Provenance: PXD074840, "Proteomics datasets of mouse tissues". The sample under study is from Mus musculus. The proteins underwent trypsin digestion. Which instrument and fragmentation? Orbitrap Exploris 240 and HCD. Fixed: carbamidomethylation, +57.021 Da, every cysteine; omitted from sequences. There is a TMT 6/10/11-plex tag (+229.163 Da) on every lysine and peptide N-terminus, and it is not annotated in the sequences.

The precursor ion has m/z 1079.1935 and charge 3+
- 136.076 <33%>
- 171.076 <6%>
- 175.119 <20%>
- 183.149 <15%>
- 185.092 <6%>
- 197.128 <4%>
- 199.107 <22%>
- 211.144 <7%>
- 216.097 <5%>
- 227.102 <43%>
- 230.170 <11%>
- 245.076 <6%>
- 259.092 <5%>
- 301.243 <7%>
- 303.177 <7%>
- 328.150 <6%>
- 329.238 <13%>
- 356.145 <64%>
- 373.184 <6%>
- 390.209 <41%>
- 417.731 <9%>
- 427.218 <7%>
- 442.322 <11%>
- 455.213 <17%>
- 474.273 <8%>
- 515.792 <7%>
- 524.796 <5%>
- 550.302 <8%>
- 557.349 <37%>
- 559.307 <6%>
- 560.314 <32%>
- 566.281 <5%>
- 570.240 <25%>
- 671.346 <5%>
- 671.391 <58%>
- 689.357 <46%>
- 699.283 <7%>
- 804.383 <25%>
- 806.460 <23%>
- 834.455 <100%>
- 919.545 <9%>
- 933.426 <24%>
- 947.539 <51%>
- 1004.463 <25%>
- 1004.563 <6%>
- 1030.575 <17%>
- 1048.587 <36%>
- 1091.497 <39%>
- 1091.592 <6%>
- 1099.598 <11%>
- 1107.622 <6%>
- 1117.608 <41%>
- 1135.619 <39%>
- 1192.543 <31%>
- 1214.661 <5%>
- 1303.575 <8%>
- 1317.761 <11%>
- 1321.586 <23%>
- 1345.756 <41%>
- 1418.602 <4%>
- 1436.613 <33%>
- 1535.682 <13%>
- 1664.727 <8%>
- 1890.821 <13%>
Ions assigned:
y1: 175.119
y2: 303.177
y3: 390.209
y5: 560.314
y6: 689.357
y7: 804.383
y8: 933.426
y9: 1004.463
y10: 1091.497
y11: 1192.543
y12: 1321.586
y13: 1436.613
y14: 1535.682
y15: 1664.727
y17: 1890.821
b1: 329.238
b2: 442.322
b3: 557.349
b4: 671.391
b5: 834.455
b6: 947.539
b7: 1048.587
b8: 1135.619
b10: 1345.756
y3-NH3: 373.184
y6-H2O: 671.346
y12-H2O: 1303.575
y13-H2O: 1418.602
b7-H2O: 1030.575
b8-H2O: 1117.608
b9-H2O: 1214.661
a1: 301.243
a5: 806.460
a6: 919.545
a8: 1107.622
a10: 1317.761
int(PL-CO): 183.149
int(SP): 185.092
int(PE-CO): 199.107
int(PL): 211.144
int(SQ): 216.097
int(PE): 227.102
int(DE): 245.076
int(EE): 259.092
int(PEE): 356.145
int(PEEV): 455.213
int(PLPEE): 566.281
int(PEEVD): 570.240
int(PEEVDE): 699.283
immonium Y: 136.076
cleaved tag: 230.170
ID: VLDNYLTSPLPEEVDETSAEDEGISQR 0.99
Modified residues: only the fixed ones | Formula: C135[13C]4H220N33[15N]O54 | Calculated monoisotopic mass: 3234.5619 Da | Species: Mus musculus | Neutral mass: 3234.559 Da | Residues the ladder does not order: P9-L10, P11-E12, G23-I24